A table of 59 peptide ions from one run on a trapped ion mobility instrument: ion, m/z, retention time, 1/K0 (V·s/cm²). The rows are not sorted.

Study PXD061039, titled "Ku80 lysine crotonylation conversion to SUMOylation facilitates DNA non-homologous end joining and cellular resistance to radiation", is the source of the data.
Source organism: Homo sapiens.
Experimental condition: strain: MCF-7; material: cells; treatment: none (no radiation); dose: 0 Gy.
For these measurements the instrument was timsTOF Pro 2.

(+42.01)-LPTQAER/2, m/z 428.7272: 8.3 min, 1/K0 0.795
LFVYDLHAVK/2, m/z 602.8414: 36.4 min, 1/K0 0.975
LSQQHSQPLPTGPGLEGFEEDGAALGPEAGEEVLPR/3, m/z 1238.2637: 65.4 min, 1/K0 1.128
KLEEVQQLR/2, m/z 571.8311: 8.8 min, 1/K0 0.901
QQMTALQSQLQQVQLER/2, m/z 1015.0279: 47.6 min, 1/K0 1.194
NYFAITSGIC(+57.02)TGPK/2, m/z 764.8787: 44.1 min, 1/K0 1.030
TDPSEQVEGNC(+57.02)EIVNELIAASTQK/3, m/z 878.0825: 71.8 min, 1/K0 0.981
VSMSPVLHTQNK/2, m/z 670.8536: 11.2 min, 1/K0 0.990
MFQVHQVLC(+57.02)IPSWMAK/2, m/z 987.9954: 66.6 min, 1/K0 1.193
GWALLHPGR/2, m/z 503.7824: 24.7 min, 1/K0 0.858
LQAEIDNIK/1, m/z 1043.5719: 19.5 min, 1/K0 1.157
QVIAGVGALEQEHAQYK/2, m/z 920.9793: 28.1 min, 1/K0 1.222
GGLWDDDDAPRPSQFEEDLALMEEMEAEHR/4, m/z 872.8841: 77.5 min, 1/K0 1.024
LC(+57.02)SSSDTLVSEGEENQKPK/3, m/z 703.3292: 11.9 min, 1/K0 0.973
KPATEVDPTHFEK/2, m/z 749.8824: 9.8 min, 1/K0 0.989
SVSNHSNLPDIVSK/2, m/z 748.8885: 17.1 min, 1/K0 1.014
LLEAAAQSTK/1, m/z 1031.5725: 8.5 min, 1/K0 1.041
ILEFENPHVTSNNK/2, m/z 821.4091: 22.7 min, 1/K0 1.093
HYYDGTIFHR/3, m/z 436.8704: 15.2 min, 1/K0 0.768
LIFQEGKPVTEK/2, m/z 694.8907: 17.9 min, 1/K0 1.012
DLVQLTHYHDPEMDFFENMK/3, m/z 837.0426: 69.6 min, 1/K0 1.007
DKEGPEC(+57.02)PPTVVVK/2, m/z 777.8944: 16.5 min, 1/K0 1.033
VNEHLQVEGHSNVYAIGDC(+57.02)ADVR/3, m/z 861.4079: 27.7 min, 1/K0 0.975
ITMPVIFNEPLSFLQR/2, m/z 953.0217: 84.6 min, 1/K0 1.160
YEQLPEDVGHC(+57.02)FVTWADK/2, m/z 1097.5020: 54.8 min, 1/K0 1.202
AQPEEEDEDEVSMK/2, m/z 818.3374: 12.5 min, 1/K0 1.028
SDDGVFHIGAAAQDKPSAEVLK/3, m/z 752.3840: 36.0 min, 1/K0 0.946
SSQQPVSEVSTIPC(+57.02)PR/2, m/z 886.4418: 27.9 min, 1/K0 1.152
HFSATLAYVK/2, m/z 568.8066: 20.8 min, 1/K0 0.922
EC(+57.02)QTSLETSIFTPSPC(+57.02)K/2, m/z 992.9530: 44.5 min, 1/K0 1.191
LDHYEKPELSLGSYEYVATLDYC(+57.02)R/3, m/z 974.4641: 57.0 min, 1/K0 1.048
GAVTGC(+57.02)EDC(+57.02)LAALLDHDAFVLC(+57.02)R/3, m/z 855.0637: 77.0 min, 1/K0 1.090
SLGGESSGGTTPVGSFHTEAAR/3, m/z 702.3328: 20.3 min, 1/K0 0.903
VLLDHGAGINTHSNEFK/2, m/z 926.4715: 20.1 min, 1/K0 1.157
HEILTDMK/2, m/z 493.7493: 9.4 min, 1/K0 0.886
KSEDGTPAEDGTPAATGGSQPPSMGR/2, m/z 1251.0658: 13.0 min, 1/K0 1.227
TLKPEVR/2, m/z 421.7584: 4.4 min, 1/K0 0.809
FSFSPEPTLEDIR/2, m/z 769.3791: 57.8 min, 1/K0 1.019
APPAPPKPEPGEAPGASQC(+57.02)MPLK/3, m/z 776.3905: 26.6 min, 1/K0 0.963
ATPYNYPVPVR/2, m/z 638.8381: 28.8 min, 1/K0 0.941
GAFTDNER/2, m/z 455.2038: 2.1 min, 1/K0 0.806
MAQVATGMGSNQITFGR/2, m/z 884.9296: 38.0 min, 1/K0 1.089
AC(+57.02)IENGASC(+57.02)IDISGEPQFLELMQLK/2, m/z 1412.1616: 81.0 min, 1/K0 1.350
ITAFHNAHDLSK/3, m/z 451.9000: 6.9 min, 1/K0 0.776
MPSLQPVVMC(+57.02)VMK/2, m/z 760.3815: 61.0 min, 1/K0 1.044
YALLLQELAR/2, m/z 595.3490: 60.2 min, 1/K0 0.905
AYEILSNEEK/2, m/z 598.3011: 18.9 min, 1/K0 0.952
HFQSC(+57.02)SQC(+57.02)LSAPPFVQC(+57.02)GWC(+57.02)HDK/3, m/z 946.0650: 38.7 min, 1/K0 1.002
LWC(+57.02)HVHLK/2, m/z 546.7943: 9.6 min, 1/K0 0.905
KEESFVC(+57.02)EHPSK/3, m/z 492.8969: 5.2 min, 1/K0 0.779
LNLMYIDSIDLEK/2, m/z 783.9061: 69.7 min, 1/K0 1.075
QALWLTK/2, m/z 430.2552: 26.3 min, 1/K0 0.788
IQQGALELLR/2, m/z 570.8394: 38.3 min, 1/K0 0.901
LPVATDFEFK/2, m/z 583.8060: 48.6 min, 1/K0 0.920
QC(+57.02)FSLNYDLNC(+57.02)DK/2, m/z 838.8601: 40.0 min, 1/K0 1.085
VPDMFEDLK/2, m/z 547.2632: 44.2 min, 1/K0 0.884
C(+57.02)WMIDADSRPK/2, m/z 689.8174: 21.9 min, 1/K0 1.006
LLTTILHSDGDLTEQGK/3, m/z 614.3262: 38.6 min, 1/K0 0.845
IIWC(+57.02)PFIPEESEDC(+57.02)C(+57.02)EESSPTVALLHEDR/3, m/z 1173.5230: 75.4 min, 1/K0 1.101